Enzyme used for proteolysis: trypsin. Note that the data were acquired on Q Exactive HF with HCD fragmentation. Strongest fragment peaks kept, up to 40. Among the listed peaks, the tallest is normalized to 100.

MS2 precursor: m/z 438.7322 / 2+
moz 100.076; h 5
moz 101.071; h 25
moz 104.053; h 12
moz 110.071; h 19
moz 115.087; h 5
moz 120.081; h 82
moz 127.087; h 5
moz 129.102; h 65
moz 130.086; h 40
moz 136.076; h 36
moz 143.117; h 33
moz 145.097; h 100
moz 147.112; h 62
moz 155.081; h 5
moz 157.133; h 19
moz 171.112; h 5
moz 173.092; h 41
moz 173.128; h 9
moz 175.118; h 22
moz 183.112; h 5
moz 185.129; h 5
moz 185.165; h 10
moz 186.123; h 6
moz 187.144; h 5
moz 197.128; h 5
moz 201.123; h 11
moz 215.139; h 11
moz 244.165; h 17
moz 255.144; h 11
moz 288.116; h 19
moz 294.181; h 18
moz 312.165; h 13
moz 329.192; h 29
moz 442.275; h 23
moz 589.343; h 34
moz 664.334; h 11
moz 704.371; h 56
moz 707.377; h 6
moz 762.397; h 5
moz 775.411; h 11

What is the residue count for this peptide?
Peptide length = 8 residues.

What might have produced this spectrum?
TADFLGPR (confidence 0.99)

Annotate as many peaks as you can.
175.12: y1; 329.19: y3; 442.28: y4; 589.34: y5; 704.37: y6; 775.41: y7; 173.09: b2; 288.12: b3; 255.14: y2-17; 312.17: y3-17; 155.08: b2-18; 145.10: a2; 143.12: internal-LG-28; 171.11: internal-LG; 120.08: Imm-F

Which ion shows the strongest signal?
m/z 145.097 is due to a2, that is, the first 2 residues (TA), charge 1+, minus CO.

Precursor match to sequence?
Error -0.3 ppm vs. calculated m/z 438.7323.

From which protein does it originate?
ATP-grasp domain-containing protein (PCOR1329_LOCUS4441, A0ABN9PN23, Prorocentrum cordatum), residues 211 to 218.